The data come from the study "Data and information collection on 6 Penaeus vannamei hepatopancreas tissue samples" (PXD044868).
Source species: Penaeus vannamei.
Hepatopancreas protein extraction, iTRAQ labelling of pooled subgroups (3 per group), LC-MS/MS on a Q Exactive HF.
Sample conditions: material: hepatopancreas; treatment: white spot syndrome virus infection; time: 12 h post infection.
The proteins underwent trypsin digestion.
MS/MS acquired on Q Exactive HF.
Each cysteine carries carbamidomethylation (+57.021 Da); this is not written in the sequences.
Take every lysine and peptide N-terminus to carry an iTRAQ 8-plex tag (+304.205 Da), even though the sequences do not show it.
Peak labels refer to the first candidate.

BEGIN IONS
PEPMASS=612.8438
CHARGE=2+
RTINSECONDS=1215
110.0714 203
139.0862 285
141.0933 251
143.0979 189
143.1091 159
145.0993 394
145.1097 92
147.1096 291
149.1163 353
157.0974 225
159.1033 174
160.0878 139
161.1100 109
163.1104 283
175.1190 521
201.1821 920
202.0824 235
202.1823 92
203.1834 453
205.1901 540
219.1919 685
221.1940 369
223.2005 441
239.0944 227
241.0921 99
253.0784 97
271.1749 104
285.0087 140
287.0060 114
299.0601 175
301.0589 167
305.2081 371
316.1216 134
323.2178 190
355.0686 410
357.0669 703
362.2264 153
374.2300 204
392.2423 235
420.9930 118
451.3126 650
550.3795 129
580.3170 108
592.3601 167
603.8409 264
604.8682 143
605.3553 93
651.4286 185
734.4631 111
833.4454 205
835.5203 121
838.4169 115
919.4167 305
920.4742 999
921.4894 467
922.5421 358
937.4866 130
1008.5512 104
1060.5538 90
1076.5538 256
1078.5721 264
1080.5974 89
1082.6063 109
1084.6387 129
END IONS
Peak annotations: [(175.12, "y1"), (833.45, "y8"), (392.24, "b1"), (838.42, "b6"), (937.49, "b7"), (271.17, "y2-17"), (603.84, "p-18^2")]
Hits:
1) SSNTSGVLR: fair, 65%
Neutral mass: 1223.673 Da